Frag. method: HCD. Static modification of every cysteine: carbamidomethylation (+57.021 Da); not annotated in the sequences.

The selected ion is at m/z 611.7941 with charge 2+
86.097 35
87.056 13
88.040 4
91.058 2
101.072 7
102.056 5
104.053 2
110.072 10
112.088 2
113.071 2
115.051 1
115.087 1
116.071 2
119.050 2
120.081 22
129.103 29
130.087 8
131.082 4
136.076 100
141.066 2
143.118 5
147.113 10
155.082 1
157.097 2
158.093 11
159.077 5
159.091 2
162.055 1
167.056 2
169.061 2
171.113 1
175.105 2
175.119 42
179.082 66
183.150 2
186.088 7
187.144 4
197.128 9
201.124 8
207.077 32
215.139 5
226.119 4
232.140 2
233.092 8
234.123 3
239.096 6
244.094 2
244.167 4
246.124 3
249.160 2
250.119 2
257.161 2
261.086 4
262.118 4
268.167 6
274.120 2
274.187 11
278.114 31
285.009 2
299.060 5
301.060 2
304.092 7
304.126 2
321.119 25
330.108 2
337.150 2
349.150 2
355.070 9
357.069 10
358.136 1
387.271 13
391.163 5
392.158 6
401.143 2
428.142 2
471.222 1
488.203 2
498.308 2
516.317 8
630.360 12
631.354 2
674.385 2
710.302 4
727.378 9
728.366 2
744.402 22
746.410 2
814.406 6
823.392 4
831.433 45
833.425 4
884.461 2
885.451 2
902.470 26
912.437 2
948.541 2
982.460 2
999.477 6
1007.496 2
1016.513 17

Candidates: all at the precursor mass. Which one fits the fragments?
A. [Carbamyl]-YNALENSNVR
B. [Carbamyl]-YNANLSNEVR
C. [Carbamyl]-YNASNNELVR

C, i.e. [Carbamyl]-YNASNNELVR. Matched b and y ions stand at 8 for A, 8 for B and 12 for C.

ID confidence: 0.99
Assigned peaks: immonium L/I at 86.10 | immonium N at 87.06 | immonium E at 102.06 | immonium R-NH3 at 112.09 | int AS-CO at 131.08 | immonium Y at 136.08 | int AS-H2O at 141.07 | y1-NH3 at 158.09 | int AS at 159.08 | y1 at 175.12 | a1 at 179.08 | int NA at 186.09 | b1 at 207.08 | int NE at 244.09 | y2-NH3 at 257.16 | y2 at 274.19 | b2-NH3 at 304.09 | b2 at 321.12 | int NNE at 358.14 | y3 at 387.27 | b3 at 392.16 | int NNEL at 471.22 | y4-H2O at 498.31 | y4 at 516.32 | y5 at 630.36 | y6-NH3 at 727.38 | y6 at 744.40 | y7-NH3 at 814.41 | y7 at 831.43 | y8-H2O at 884.46 | y8-NH3 at 885.45 | y8 at 902.47 | y9-NH3 at 999.48 | y9 at 1016.51